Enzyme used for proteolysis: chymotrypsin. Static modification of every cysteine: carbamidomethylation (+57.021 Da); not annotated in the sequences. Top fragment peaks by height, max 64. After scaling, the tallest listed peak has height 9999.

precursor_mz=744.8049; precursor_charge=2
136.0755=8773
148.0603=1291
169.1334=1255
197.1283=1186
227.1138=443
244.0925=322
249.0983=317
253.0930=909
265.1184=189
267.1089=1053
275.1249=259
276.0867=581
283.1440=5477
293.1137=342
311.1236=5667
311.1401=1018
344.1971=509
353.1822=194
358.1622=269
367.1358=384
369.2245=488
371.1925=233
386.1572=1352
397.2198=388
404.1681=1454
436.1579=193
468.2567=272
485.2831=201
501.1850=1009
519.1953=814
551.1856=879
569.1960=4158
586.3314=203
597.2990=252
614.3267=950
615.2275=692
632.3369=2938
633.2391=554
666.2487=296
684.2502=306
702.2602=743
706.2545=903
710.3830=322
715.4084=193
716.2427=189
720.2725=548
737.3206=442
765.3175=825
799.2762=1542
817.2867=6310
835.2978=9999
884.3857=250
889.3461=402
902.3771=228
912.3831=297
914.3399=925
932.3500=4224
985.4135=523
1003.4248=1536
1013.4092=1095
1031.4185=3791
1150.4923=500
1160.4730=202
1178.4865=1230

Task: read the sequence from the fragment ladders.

Precursor record: m/z 744.8049 | charge 2+ | neutral mass 1487.595 Da.

b series, N-terminal end first, starting from the mass of a proton (1.007):
b2 267.1089: +266.1016 = a gap that fits E + H (order open)
b3 404.1681: +137.0592 = H
b4 519.1953: +115.0272 = D
b5 633.2391: +114.0438 = N
b6 720.2725: +87.0334 = S
b7 835.2978: +115.0253 = D
b8 932.3500: +97.0522 = P
b9 1031.4185: +99.0685 = V
b10 1178.4865: +147.0680 = F
From: last b ion; to: whole peptide (MH+ - H2O); difference: 292.11 = a gap that fits E + Y (order open)

Reading, N- to C-terminus: (266.1016 Da)HDNSDPVF(292.11 Da) (unresolved stretches are given as masses).

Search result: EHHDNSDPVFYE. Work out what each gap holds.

EH accounts for the 266.1016 gap (calc. 266.102).
YE accounts for the 292.11 gap (calc. 292.106).
The peptide's calculated mass is 1487.595 Da.

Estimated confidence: 99%
Fragment assignments:
- immonium Y, 136.0755
- y1, 148.0603
- PV-CO internal, 169.1334
- PV internal, 197.1283
- b2-H2O, 249.0983
- HD internal, 253.0930
- b2, 267.1089
- HH internal, 275.1249
- FY-CO internal, 283.1440
- y2-H2O, 293.1137
- y2, 311.1236
- FY internal, 311.1401
- PVF internal, 344.1971
- HDN internal, 367.1358
- b3-H2O, 386.1572
- b3, 404.1681
- b4-H2O, 501.1850
- b4, 519.1953
- b5-H2O, 615.2275
- b5, 633.2391
- b6-H2O, 702.2602
- b6, 720.2725
- b7-H2O, 817.2867
- b7, 835.2978
- b8-H2O, 914.3399
- b8, 932.3500
- a9, 1003.4248
- b9-H2O, 1013.4092
- b9, 1031.4185
- a10, 1150.4923
- b10-H2O, 1160.4730
- b10, 1178.4865